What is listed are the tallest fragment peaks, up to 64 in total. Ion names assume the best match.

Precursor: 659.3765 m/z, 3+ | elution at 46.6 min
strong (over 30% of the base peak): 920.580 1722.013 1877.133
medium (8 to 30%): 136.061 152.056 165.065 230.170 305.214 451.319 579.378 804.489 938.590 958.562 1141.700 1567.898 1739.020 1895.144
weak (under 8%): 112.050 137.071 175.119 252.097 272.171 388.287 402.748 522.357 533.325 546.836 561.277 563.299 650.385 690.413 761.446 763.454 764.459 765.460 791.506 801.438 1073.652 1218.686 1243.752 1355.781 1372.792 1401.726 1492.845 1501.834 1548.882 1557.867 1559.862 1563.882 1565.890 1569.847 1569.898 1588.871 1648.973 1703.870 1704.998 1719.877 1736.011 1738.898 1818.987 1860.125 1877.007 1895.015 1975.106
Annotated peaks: 451.32 = y1 +K(tmtpro); 522.36 = y2 +A; 579.38 = y3 +G; 804.49 = y5 +PQ; 402.75 = y5²⁺; 958.56 = y7 +PG; 690.41 = y4-NH3; 920.58 = b4-H3PO4; 650.39 = b8-H3PO4²⁺; 305.21 = whole tag
Candidates:
1) (tmtpro)-GK(tmtpro)GS(ph)PGPQGAK(tmtpro) (99%)
Modifications: a TMTpro tag on the N-terminus, a TMTpro tag on K2, phosphorylation on S4 and a TMTpro tag on K11; Chemical formula: C65[13C]21H146N17[15N]6O26P; Calculated monoisotopic mass: 1975.1074 Da; Backbone bonds with an ion: 5 of 10; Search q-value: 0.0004; Protein match: Treacle protein (Tcof1, O08784)

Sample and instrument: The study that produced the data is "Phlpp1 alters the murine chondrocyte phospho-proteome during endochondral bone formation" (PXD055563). Sample: Mus musculus. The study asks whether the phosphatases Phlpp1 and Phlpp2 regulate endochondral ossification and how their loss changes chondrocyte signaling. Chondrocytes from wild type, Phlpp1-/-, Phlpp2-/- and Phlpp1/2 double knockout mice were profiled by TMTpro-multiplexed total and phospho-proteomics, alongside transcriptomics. Conditions of this sample: material: chondrocytes; extract: phosphopeptide enriched (Fe-NTA); fraction: 07. Protease: trypsin. These spectra were measured on Orbitrap Fusion Lumos.